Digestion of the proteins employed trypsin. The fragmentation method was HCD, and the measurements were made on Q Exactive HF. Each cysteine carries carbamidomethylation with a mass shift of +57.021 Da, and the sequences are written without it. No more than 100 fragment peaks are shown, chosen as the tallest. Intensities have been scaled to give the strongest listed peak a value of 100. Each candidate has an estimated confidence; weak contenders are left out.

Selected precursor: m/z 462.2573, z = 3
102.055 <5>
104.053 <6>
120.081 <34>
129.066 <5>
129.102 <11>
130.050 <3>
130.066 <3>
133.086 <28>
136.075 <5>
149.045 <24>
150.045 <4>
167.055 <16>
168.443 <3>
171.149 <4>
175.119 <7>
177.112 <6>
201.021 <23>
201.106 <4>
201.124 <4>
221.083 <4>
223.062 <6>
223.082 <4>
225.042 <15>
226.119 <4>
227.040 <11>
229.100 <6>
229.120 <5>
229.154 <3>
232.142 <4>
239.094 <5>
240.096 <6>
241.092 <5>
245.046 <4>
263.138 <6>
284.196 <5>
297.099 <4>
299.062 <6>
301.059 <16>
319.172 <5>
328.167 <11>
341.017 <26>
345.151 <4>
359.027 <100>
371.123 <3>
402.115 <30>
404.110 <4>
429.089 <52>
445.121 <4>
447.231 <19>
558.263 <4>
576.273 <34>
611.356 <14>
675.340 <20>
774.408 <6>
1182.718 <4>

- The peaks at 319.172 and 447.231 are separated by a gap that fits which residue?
  The residue matching the gap of 128.059 is glutamine (Q), residue mass 128.059.

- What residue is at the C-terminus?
  R, that is, arginine.

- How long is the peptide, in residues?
  13 residues in total.

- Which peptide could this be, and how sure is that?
  LGLVPMVVEQSGR - 99%

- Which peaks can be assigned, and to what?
  102.055: imm(E)
104.053: imm(M)
175.119: y1
232.142: y2
284.196: b3
319.172: y3
447.231: y4
558.263: y5-H2O
576.273: y5
611.356: b6
675.340: y6
774.408: y7

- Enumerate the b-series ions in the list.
  b3 and b6.

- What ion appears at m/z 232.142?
  It is y2 at m/z 232.142: the last 2 residues (GR), charge 1+.

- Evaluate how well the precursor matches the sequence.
  Theoretical m/z 462.2588; mass error -3.1 ppm.

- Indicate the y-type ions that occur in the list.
  y1, y2, y3, y4, y5, y6 and y7.